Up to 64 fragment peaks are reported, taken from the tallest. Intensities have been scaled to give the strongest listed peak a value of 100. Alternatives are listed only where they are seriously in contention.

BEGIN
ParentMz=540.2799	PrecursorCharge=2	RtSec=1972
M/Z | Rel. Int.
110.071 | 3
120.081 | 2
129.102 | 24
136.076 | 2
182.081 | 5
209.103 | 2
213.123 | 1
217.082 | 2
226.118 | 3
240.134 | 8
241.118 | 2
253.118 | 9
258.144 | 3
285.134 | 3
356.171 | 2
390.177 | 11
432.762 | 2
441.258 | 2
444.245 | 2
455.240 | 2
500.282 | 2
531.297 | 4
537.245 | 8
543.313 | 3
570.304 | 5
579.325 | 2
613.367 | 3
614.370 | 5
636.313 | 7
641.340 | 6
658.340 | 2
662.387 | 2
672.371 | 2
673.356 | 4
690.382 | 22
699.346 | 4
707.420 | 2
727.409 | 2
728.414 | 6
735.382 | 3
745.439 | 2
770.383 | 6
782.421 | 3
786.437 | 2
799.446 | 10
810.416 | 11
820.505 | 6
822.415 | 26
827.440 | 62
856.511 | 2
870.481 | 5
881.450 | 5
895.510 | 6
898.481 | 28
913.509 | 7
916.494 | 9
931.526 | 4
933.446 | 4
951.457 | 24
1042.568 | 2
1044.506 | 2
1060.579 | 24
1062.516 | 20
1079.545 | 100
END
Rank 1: KESVVFHAY - firm, 99%
Modified residues: none; Molecular formula: C51H74N12O14; Theoretical neutral mass: 1078.5447 Da; Error: +0.5 ppm; Bonds covered: 8 of 8; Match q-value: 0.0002; Protein: Serine/threonine-protein kinase RIO3 (RIOK3, O14730); Protein positions: 261-269; Protein's organism: Homo sapiens; Precursor neutral mass: 1078.545 Da; Residues whose order the peaks leave open: none
Assigned peaks:
110.071	imm H
120.081	imm F
136.076	imm Y
182.081	y1
209.103	int. HA
217.082	int. ES
240.134	b2-H2O
241.118	b2-NH3
253.118	y2
258.144	b2
285.134	int. FH
356.171	int. FHA
390.177	y3
444.245	b4
455.240	int. VFHA
537.245	y4
543.313	b5
636.313	y5
662.387	a6
672.371	b6-H2O
673.356	b6-NH3
690.382	b6
735.382	y6
799.446	a7
810.416	b7-NH3
822.415	y7
827.440	b7
870.481	a8
881.450	b8-NH3
898.481	b8
933.446	y8-H2O
951.457	y8
1079.545	p

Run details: The sample is from Homo sapiens. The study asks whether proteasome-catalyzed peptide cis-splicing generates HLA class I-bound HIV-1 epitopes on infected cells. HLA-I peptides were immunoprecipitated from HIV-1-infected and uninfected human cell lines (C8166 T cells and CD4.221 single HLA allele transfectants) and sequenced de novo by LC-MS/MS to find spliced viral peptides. Sample details: strain: C8166; material: T cell line cells; treatment: uninfected; extract: HLA class I-bound peptides (W6/32 immunoprecipitation). Was there a digestion step? No, the peptides were measured without protease treatment. The instrument was Orbitrap Fusion Lumos.